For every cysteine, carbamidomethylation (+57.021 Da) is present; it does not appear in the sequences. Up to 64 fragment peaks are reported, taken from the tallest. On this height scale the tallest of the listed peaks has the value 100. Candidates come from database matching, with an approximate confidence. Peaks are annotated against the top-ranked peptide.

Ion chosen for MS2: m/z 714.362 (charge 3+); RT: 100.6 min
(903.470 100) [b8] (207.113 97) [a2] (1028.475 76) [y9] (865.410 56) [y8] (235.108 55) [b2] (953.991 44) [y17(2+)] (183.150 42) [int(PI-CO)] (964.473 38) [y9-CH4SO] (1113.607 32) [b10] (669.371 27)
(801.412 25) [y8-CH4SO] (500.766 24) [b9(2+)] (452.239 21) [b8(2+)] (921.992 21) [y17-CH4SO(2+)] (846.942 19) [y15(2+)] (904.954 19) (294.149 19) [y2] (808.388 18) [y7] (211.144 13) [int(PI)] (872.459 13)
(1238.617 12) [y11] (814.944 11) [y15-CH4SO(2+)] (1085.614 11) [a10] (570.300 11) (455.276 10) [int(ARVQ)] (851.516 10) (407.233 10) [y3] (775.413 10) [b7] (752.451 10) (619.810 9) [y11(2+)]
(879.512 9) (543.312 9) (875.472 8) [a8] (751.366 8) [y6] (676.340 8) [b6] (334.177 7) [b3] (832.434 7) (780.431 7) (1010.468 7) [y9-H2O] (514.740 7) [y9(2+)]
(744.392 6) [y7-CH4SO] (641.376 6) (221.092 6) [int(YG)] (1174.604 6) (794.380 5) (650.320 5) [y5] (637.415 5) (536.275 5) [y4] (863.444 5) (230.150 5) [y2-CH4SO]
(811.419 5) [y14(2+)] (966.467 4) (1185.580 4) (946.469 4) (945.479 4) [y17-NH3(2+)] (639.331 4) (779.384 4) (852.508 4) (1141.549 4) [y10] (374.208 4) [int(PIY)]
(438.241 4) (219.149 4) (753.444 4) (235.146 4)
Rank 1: AYVDARVQPIYGGTNEIM[Oxidation]K
Est. probability: 99%
Modified residues: oxidation on M18
Calculated monoisotopic mass: 2140.0623 Da
Backbone bonds with an ion: 16 of 18
Residues whose order the peaks leave open: A1-Y2, M18-K19

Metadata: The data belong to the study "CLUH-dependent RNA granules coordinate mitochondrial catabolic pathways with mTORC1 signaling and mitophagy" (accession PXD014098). This one is from Mus musculus. Experimental condition: material: primary hepatocytes; genotype: liver-specific Cluh knockout. Proteolytic enzyme: trypsin. The spectra come from Q Exactive, and fragmentation was by HCD.